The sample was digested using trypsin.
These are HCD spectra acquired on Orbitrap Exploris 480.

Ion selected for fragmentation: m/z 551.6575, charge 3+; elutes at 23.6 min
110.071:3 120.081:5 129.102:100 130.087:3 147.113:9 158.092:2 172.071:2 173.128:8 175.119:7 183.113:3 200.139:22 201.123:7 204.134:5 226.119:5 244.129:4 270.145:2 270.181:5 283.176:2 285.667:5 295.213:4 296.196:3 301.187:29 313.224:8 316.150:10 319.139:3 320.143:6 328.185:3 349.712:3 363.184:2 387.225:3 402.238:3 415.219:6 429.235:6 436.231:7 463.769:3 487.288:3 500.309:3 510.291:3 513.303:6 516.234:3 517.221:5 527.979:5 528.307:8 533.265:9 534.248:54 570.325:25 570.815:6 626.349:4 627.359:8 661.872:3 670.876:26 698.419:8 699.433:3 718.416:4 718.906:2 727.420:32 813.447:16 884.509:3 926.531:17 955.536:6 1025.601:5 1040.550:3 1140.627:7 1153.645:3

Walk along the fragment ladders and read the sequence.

The 3+ precursor at m/z 551.6575 corresponds to a neutral mass of 1651.951 Da.

From a start of water plus a proton (19.018), the y ions read from the C-terminal end:
y1 147.113: +128.095 = K
y2 204.134: +57.021 = G
y3 301.187: +97.053 = P
y4 402.238: +101.051 = T
y6 570.325: +168.087 = a mass that would fit A + P
y7 698.419: +128.094 = K
y8 813.447: +115.028 = D
y9 926.531: +113.084 = L/I
y10 1025.601: +99.070 = V
y11 1140.627: +115.026 = D
Gap between the last y ion and the whole peptide (MH+): 512.33 = a stretch of undetermined residues

b ions read from the N-terminal end; the starting point is a proton (1.007):
b2 200.139: +199.132 = a mass that would fit A + K
b3 313.224: +113.085 = L/I

b 313.224 plus y 1140.627 differs from the neutral mass plus two protons by 200.11 = a mass that would fit L/I + S, or T + V

Sequence with mass gaps: {199.132}L{200.11}DVLDK{168.087}TPGK. I and L are not distinguished.

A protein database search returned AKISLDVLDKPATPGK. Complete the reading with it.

The gap of 199.132 is AK, calculated 199.132.
The gap of 200.11 is SL, calculated 200.116.
The gap of 168.087 is PA, calculated 168.090.
Total: 1651.951 Da calculated, 1651.951 Da from the precursor.

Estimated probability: 0.99
Assigned peaks:
| m/z | ion |
|---|---|
| 129.102 | y1-H2O |
| 130.087 | y1-NH3 |
| 147.113 | y1 |
| 173.128 | int. IS-CO |
| 183.113 | b2-NH3 |
| 200.139 | b2 |
| 201.123 | int. IS |
| 204.134 | y2 |
| 244.129 | int. DK |
| 270.145 | int. PAT |
| 283.176 | y3-H2O |
| 285.667 | y6++ |
| 295.213 | b3-H2O |
| 296.196 | b3-NH3 |
| 301.187 | y3 |
| 313.224 | b3 |
| 316.150 | int. SLD |
| 328.185 | int. LDV |
| 349.712 | y7++ |
| 402.238 | y4 |
| 415.219 | int. SLDV |
| 429.235 | int. ISLD |
| 463.769 | y9++ |
| 513.303 | y10++ |
| 527.979 | y15+++ |
| 570.325 | y6 |
| 570.815 | y11++ |
| 627.359 | y12++ |
| 661.872 | y13-H2O++ |
| 670.876 | y13++ |
| 698.419 | y7 |
| 718.416 | y14-H2O++ |
| 718.906 | y14-NH3++ |
| 727.420 | y14++ |
| 813.447 | y8 |
| 926.531 | y9 |
| 1025.601 | y10 |
| 1140.627 | y11 |